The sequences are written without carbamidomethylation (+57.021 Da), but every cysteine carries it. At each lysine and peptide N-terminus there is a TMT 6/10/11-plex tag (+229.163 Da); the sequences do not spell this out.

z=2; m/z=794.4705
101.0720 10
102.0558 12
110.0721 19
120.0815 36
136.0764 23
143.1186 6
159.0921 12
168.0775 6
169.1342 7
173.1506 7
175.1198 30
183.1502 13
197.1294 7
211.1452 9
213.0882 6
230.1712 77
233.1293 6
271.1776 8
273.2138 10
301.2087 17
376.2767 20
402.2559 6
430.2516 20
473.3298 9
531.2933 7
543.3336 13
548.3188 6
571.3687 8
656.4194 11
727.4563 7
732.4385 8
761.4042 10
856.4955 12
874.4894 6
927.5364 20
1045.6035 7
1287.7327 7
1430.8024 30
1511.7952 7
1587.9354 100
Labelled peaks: [(175.1198, "y1 +R"), (548.3188, "y4 +PYI"), (732.4385, "y6 +AL"), (1045.6035, "y9 +LAE"), (1287.7327, "y11 +EI"), (301.2087, "b1 +A"), (430.2516, "b2 +E"), (543.3336, "b3 +I"), (656.4194, "b4 +L"), (727.4563, "b5 +A"), (856.4955, "b6 +E"), (927.5364, "b7 +A"), (271.1776, "y2-17"), (531.2933, "y4-17"), (273.2138, "a1"), (402.2559, "a2"), (1587.9354, "precursor"), (102.0558, "immonium E"), (136.0764, "immonium Y"), (230.1712, "tag ion")]
Assignment: AEILAEALPYIR
ID confidence: firm
Monoisotopic mass: 1586.9235 Da; Share of listed intensity explained: 63%; Bonds covered: 9 of 11; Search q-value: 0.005; Protein: Acetylglutamate kinase (argB, Q0KF61); Residues: 22-33; Protein's organism: Cupriavidus necator; Measured neutral mass: 1586.926 Da; Order not fixed by the main ion series: P9-I11

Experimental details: Sample source (organism): Cupriavidus necator H16. Sample conditions: strain: H16; material: cells. Protease: trypsin. Recorded on Q Exactive. Fragment m/z values are singly charged equivalents where a charge could be assigned, and as recorded otherwise.